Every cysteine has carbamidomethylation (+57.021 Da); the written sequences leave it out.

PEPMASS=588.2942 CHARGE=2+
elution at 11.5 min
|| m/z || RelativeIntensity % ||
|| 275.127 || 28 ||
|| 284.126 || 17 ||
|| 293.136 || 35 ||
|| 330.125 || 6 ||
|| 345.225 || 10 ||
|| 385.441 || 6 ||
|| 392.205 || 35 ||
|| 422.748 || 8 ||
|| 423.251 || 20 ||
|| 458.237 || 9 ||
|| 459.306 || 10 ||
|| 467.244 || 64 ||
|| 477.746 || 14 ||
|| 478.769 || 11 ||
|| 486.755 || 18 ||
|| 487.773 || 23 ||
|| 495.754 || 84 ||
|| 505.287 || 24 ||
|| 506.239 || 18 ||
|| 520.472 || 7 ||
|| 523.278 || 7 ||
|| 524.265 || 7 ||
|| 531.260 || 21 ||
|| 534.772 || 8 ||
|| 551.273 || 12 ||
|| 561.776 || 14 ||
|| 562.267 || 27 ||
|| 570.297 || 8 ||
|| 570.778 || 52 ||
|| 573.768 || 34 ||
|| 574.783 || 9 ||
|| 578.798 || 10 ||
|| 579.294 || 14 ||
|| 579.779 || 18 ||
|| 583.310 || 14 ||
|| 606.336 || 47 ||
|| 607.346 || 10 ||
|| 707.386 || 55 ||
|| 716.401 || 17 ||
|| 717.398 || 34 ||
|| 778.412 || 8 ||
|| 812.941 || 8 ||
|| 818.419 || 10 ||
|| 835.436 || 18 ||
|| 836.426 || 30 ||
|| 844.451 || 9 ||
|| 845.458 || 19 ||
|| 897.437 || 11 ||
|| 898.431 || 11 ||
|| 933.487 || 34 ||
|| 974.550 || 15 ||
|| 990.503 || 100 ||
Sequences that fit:
#1 GQGPETTIVHH [0.99]
Elemental formula: C50H78N16O17
Calculated monoisotopic mass: 1174.5731 Da
Bond coverage: 8 of 10
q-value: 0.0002
Peak identities: y2 293.14 | y3 392.21 | y4 505.29 | y5 606.34 | y6 707.39 | y7 836.43 | y8 933.49 | y8++ 467.24 | y9 990.50 | y9++ 495.75 | y2-H2O 275.13 | y7-H2O 818.42 | y8-H2O++ 458.24 | y9-H2O++ 486.76 | y10-NH3++ 551.27 | prec-H2O++ 579.29 | prec-NH3++ 579.78 | internal GPE 284.13

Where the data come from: Species of origin: Myxococcus xanthus DK 1622. Experimental condition: strain: DK1622 background; material: cells. Protein digestion was performed with trypsin. The peptide ions were fragmented by HCD; the mass spectrometer was Orbitrap Exploris 480.